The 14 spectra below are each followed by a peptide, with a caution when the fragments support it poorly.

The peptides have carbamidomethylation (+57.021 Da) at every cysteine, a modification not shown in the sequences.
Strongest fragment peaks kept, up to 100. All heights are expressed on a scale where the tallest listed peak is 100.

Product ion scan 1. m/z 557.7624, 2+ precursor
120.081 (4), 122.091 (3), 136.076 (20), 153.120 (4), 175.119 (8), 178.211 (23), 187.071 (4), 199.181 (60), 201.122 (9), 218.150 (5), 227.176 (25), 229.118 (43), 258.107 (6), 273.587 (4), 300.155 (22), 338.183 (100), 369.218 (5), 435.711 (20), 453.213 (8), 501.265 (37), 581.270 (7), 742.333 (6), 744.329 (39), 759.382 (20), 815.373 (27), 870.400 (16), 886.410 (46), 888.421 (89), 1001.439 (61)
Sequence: IDAAYQN[+0.9840]YR, probability 99%
Modified residues: deamidation on N7
Source protein: Atlastin-like isoform X1 (LOC113501762, A0A7E5WDP5)
Fragment ions: imm(Y) at 136.076 | y1 at 175.119 | DA internal at 187.071 | a2 at 201.122 | b2 at 229.118 | DAA internal at 258.107 | b3 at 300.155 | y2 at 338.183 | y3 at 453.213 | y4 at 581.270 | y5 at 744.329 | y6 at 815.373 | y7 at 886.410 | y8 at 1001.439

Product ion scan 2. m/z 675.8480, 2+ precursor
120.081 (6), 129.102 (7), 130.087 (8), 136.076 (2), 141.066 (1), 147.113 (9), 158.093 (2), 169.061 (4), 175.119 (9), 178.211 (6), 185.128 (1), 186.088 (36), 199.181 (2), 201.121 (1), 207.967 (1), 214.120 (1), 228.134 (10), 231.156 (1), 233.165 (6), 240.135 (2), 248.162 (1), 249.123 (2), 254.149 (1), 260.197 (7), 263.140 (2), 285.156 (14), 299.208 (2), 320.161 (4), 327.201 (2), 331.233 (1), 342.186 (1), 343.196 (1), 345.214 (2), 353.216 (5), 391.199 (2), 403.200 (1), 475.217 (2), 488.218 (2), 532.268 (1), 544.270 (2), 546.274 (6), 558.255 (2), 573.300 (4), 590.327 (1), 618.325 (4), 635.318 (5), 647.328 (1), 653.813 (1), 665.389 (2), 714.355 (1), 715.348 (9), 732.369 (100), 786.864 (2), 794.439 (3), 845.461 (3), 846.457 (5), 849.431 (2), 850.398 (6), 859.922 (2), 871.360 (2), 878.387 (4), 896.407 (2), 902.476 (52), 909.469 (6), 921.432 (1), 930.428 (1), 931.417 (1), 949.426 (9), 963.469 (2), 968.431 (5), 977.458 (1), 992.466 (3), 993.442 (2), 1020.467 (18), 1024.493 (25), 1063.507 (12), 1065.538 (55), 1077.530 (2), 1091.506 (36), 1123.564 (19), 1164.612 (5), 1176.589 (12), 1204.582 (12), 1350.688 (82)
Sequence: GGLVDDEGLAAALK and a sodium ion in place of a proton (+21.982 Da), position not fixed by the fragments, probability 90%
Fragment ions: y1-H2O at 129.102 | y1-NH3 at 130.087 | y1 at 147.113 | AAA internal at 214.120 | b3 at 228.134 | y2 at 260.197 | a4 at 299.208 | b4 at 327.201 | y3 at 331.233 | y8 at 794.439 | a9 at 850.398 | b9 at 878.387 | y9 at 909.469 | a10 at 921.432 | b10-H2O at 931.417 | b10 at 949.426 | a11 at 992.466 | b11 at 1020.467 | y10 at 1024.493 | a12 at 1063.507 | b12 at 1091.506 | y11 at 1123.564 | a13 at 1176.589 | b13 at 1204.582 | p at 1350.688
Probable second peptide in the scan: ANVYGLPPFTDR/2 at m/z 675.35, with y1 at 175.119 | b2 at 186.088 | b3 at 285.156 | b6 at 618.325 | y5 at 635.318 | y6 at 732.369 | y8 at 902.476 | y9 at 1065.538 | y10 at 1164.612

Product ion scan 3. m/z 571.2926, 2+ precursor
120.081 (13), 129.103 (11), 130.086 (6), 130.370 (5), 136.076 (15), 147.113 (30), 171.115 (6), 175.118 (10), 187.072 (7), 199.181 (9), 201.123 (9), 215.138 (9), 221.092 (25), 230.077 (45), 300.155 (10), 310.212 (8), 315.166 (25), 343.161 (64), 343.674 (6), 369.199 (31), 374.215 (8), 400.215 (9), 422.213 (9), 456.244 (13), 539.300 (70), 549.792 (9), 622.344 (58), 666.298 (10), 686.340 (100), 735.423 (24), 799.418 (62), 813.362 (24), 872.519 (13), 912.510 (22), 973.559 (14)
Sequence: [+43.0058]-GELIM[+15.9949]GIGHR, probability 90%
Modified residues: carbamylation on the N-terminus and oxidation on M5
Fragment ions: y1 at 175.118 | b2 at 230.077 | a3 at 315.166 | b3 at 343.161 | y6 2+ at 343.674 | y3 at 369.199 | y7 2+ at 400.215 | b4 at 456.244 | y5 at 539.300 | y6-CH4SO at 622.344 | y6 at 686.340 | y7-CH4SO at 735.423 | y7 at 799.418 | y8 at 912.510

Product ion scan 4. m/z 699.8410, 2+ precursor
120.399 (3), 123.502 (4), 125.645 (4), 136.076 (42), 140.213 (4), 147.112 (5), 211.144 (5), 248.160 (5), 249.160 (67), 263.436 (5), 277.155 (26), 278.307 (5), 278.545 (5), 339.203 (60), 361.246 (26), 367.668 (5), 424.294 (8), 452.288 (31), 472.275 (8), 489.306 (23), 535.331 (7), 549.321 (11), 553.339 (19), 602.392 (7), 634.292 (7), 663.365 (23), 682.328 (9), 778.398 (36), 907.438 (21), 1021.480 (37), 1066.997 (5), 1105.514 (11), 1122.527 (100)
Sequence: IYTNEN[+0.9840]NTSTLK, probability 90%; or IYTNENN[+0.9840]TSTLK, probability 5%
The doubt is over which residue is modified.
Modified residues: deamidation on N6
Fragment ions, taking the likeliest candidate: imm(Y) at 136.076 | y1 at 147.112 | a2 at 249.160 | b2 at 277.155 | y3 at 361.246 | y5 at 549.321 | y11-H2O 2+ at 634.292 | y6 at 663.365 | y7 at 778.398 | y8 at 907.438 | y9 at 1021.480 | y10-NH3 at 1105.514 | y10 at 1122.527

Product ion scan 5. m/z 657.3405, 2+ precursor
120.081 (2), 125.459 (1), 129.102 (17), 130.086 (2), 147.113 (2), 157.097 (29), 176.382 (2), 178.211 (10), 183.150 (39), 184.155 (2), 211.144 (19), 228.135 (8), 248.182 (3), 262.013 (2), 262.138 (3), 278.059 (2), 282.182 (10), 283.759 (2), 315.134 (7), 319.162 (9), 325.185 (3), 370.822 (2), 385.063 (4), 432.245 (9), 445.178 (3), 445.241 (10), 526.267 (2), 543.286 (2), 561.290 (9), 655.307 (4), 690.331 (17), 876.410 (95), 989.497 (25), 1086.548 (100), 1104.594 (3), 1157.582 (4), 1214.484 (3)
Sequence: [+43.0058]-LAPIWEELGDK, probability 90%
Modified residues: carbamylation on the N-terminus
Source protein: Protein disulfide-isomerase (LOC113501793, A0A7E5WEJ6)
Fragment ions: a1 at 129.102 | y1-NH3 at 130.086 | y1 at 147.113 | b1 at 157.097 | PI-CO internal at 183.150 | PI-CO internal iso1 at 184.155 | PI internal at 211.144 | b2 at 228.135 | y2 at 262.138 | API internal at 282.182 | y3 at 319.162 | b3 at 325.185 | y4 at 432.245 | PIWE internal at 526.267 | y5-H2O at 543.286 | y5 at 561.290 | PIWEE internal at 655.307 | y6 at 690.331 | y7 at 876.410 | y8 at 989.497 | y9 at 1086.548 | y10 at 1157.582

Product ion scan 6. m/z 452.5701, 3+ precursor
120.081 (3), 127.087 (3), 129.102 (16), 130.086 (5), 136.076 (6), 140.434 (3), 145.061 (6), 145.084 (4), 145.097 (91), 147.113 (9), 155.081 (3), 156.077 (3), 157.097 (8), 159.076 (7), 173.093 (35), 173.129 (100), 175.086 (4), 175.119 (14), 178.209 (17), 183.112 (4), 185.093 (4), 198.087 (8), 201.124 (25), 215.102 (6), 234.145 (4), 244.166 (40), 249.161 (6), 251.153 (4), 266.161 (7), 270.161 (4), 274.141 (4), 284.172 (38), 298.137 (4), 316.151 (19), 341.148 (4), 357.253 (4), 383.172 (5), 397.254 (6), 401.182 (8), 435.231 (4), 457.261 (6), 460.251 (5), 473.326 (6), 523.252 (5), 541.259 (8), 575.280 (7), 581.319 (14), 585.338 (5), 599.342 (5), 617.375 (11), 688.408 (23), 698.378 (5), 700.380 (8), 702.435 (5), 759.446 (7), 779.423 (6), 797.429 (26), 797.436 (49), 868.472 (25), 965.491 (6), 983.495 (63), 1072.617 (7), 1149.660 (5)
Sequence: TATVDAPTW[+15.9949]IHK, probability 75%; or another sequence or form, probability 25%
Fragment ions: y1-H2O at 129.102 | y1-NH3 at 130.086 | a2 at 145.097 | y1 at 147.113 | b2-H2O at 155.081 | b2 at 173.093 | y2-H2O at 266.161 | b3 at 274.141 | y2 at 284.172 | TVD internal at 316.151 | PTW[+15.9949]-H2O internal at 383.172 | y3 at 397.254 | PTW[+15.9949] internal at 401.182 | b6-H2O at 541.259 | y4-H2O at 581.319 | y5 at 700.380 | y6-H2O at 779.423 | y6 at 797.429 | y7 at 868.472 | y8-H2O at 965.491 | y8 at 983.495

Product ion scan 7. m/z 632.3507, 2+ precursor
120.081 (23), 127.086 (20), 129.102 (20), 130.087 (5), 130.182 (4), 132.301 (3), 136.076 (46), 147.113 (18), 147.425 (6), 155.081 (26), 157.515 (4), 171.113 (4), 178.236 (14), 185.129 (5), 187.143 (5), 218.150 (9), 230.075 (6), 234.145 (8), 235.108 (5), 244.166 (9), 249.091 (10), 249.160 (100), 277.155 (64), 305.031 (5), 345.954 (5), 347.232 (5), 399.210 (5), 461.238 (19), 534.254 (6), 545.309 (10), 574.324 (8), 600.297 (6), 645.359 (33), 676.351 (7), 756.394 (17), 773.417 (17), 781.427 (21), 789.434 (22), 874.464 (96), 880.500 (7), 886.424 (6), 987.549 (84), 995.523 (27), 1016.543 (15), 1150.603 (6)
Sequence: LYLTQALQN[+0.9840]AK, probability 80%; or LYLTQALQ[+0.9840]NAK, probability 20%
The doubt is over which residue is modified.
Fragment ions, taking the likeliest candidate: y1-H2O at 129.102 | y1-NH3 at 130.087 | imm(Y) at 136.076 | y1 at 147.113 | AL internal at 185.129 | y2 at 218.150 | a2 at 249.160 | b2 at 277.155 | y4 at 461.238 | y5 at 574.324 | y6 at 645.359 | y7-NH3 at 756.394 | y7 at 773.417 | y8 at 874.464 | y9 at 987.549 | y10 at 1150.603

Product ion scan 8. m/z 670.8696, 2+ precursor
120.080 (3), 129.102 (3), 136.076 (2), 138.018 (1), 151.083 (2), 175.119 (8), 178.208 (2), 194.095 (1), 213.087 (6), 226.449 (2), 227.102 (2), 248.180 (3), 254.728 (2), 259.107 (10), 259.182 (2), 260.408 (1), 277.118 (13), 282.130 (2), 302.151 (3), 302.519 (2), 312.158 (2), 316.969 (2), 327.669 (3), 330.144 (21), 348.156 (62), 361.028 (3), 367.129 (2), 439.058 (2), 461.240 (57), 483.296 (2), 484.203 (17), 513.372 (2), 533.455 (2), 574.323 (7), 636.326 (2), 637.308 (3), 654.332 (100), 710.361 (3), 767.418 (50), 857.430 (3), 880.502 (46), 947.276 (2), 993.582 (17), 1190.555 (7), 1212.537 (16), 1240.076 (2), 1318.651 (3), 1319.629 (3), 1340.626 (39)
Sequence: [+27.9949]-FTALLLPSGTHR, probability 90%
Modified residues: formylation on the N-terminus
Fragment ions: imm(F) at 120.080 | y1 at 175.119 | b2-H2O at 259.107 | b2 at 277.118 | y6 2+ at 327.669 | b3-H2O at 330.144 | b3 at 348.156 | b4 at 461.240 | b5 at 574.323 | y6-H2O at 636.326 | y6-NH3 at 637.308 | y6 at 654.332 | y7 at 767.418 | y8 at 880.502 | y9 at 993.582

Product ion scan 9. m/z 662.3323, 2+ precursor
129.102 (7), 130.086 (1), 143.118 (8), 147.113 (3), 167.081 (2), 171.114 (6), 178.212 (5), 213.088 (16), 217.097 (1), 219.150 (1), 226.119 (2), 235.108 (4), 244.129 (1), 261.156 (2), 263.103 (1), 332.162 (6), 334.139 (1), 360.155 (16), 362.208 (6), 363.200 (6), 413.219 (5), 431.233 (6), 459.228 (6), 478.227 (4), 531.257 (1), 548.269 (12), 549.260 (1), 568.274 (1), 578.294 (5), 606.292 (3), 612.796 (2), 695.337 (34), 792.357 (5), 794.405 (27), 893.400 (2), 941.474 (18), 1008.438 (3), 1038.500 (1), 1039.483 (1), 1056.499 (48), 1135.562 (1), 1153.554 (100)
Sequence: VAPN[+0.9840]FVFGETNK, probability 99%
Modified residues: deamidation on N4
Fragment ions: y1-H2O at 129.102 | y1-NH3 at 130.086 | a2 at 143.118 | y1 at 147.113 | b2 at 171.114 | PN[+0.9840] internal at 213.088 | N[+0.9840]F-CO internal at 235.108 | y2-NH3 at 244.129 | y2 at 261.156 | N[+0.9840]F internal at 263.103 | FGE internal at 334.139 | PN[+0.9840]F internal at 360.155 | y3 at 362.208 | PN[+0.9840]FV internal at 459.228 | y5 at 548.269 | y10-H2O 2+ at 568.274 | PN[+0.9840]FVF internal at 606.292 | y11 2+ at 612.796 | y6 at 695.337 | y7 at 794.405 | y8 at 941.474 | y9-H2O at 1038.500 | y9-NH3 at 1039.483 | y9 at 1056.499 | y10 at 1153.554

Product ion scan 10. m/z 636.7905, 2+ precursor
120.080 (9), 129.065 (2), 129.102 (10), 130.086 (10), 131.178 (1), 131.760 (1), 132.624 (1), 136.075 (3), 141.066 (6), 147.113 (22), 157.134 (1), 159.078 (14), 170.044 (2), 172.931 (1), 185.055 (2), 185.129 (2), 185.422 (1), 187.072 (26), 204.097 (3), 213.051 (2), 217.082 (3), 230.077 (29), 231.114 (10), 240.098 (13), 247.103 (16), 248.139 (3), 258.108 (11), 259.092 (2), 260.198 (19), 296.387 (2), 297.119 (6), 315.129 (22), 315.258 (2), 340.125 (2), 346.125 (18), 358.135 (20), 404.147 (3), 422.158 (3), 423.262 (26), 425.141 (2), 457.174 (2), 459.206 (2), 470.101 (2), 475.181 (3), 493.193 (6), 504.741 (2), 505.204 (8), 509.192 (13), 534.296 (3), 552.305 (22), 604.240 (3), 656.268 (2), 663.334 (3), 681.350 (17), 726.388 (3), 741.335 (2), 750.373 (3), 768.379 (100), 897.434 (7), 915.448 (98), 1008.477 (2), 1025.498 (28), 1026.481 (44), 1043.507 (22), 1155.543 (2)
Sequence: [+43.0058]-GEQFSEEYLK, probability 80%; or another sequence or form, probability 20%
Fragment ions: imm(F) at 120.080 | y1-H2O at 129.102 | y1-NH3 at 130.086 | imm(Y) at 136.075 | y1 at 147.113 | SE internal at 217.082 | b2 at 230.077 | EQ-H2O internal at 240.098 | EQ internal at 258.108 | EE internal at 259.092 | y2 at 260.198 | b3-H2O at 340.125 | SEE internal at 346.125 | b3 at 358.135 | EEY-H2O internal at 404.147 | EEY internal at 422.158 | y3 at 423.262 | FSEE internal at 493.193 | b4 at 505.204 | SEEY internal at 509.192 | y4-H2O at 534.296 | y4 at 552.305 | y5-H2O at 663.334 | y5 at 681.350 | y6-H2O at 750.373 | y6 at 768.379 | y7-H2O at 897.434 | y7 at 915.448 | y8-H2O at 1025.498 | y8-NH3 at 1026.481 | y8 at 1043.507

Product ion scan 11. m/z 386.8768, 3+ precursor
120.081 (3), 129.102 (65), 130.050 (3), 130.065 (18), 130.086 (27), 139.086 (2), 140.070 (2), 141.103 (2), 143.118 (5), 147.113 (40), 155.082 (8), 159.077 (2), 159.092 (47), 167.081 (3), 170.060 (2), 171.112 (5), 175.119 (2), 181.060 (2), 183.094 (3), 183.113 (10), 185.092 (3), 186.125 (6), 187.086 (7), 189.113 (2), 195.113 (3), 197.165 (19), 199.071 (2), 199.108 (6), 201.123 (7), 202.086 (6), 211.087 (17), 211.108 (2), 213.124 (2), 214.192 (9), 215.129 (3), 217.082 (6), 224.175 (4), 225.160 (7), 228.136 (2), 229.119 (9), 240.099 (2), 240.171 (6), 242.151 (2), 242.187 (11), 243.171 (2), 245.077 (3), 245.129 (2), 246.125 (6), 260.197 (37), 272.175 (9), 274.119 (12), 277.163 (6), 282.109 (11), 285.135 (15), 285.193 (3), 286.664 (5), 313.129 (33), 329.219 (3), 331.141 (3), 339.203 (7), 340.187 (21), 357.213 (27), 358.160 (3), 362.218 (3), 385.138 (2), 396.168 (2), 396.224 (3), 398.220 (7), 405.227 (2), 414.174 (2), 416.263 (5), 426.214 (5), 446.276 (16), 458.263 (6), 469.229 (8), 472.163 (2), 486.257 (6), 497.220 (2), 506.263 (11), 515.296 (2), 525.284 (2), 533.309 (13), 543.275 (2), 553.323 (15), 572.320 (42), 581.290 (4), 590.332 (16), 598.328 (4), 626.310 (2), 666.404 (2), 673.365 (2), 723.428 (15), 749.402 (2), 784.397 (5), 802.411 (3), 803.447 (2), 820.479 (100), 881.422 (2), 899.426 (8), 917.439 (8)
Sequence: no confident match

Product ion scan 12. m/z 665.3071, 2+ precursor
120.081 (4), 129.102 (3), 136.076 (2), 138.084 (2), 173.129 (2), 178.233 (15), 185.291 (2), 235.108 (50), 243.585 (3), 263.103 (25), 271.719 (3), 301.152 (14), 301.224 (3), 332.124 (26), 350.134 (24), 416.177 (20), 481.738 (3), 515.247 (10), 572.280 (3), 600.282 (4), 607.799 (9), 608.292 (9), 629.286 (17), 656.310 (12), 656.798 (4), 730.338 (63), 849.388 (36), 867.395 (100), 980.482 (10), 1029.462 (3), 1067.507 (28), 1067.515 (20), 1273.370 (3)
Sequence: DFSLHTNVDN[-17.0265]GK, probability 75%; or another sequence or form, probability 25%
Fragment ions: imm(F) at 120.081 | y1-H2O at 129.102 | a2 at 235.108 | b2 at 263.103 | y3 at 301.152 | b3-H2O at 332.124 | b3 at 350.134 | y4 at 416.177 | y9-H2O 2+ at 481.738 | y5 at 515.247 | a5 at 572.280 | b5 at 600.282 | y11 2+ at 607.799 | y6 at 629.286 | p-H2O 2+ at 656.310 | p-NH3 2+ at 656.798 | y7 at 730.338 | y8-H2O at 849.388 | y8 at 867.395 | y9 at 980.482 | b9 at 1029.462 | y10 at 1067.515

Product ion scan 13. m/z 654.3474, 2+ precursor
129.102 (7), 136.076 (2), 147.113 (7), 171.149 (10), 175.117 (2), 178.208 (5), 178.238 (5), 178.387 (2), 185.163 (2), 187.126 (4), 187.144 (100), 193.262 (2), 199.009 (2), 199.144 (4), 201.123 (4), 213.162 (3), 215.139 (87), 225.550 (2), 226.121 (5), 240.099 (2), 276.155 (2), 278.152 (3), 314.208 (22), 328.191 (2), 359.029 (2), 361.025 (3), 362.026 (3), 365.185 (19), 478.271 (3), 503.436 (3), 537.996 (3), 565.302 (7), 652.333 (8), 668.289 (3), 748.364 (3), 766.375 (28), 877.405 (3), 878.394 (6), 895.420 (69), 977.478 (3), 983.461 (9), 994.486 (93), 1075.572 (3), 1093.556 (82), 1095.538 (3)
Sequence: TLVVENSSISMK, probability 99%
Modified residues: none
Fragment ions: y1-H2O at 129.102 | y1 at 147.113 | VV-CO internal at 171.149 | LV-CO internal at 185.163 | a2 at 187.144 | VV internal at 199.144 | SI internal at 201.123 | LV internal at 213.162 | b2 at 215.139 | y2 at 278.152 | b3 at 314.208 | y3 at 365.185 | y4 at 478.271 | y5 at 565.302 | y6 at 652.333 | y7-H2O at 748.364 | y7 at 766.375 | y8-H2O at 877.405 | y8-NH3 at 878.394 | y8 at 895.420 | y9 at 994.486 | y10 at 1093.556

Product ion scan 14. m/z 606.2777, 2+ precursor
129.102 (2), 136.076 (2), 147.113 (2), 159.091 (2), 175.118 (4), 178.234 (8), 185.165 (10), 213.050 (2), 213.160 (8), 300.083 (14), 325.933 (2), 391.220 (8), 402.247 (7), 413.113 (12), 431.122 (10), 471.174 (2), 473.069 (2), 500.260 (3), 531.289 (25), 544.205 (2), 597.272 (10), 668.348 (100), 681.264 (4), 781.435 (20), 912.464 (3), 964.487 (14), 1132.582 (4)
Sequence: DN[-17.0265]SMIHELNR, probability 75%; or another sequence or form, probability 25%
Fragment ions: y1 at 175.118 | b2 at 213.050 | b3 at 300.083 | y6 2+ at 391.220 | y3 at 402.247 | b4-H2O at 413.113 | b4 at 431.122 | y8 2+ at 500.260 | y4 at 531.289 | b5 at 544.205 | p-H2O 2+ at 597.272 | y5 at 668.348 | b6 at 681.264 | y6 at 781.435 | y7 at 912.464

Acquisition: The study covers Spodoptera frugiperda and Trichoplusia ni. Digestion protease: trypsin. Fragment m/z values are singly charged equivalents where a charge could be assigned, and as recorded otherwise.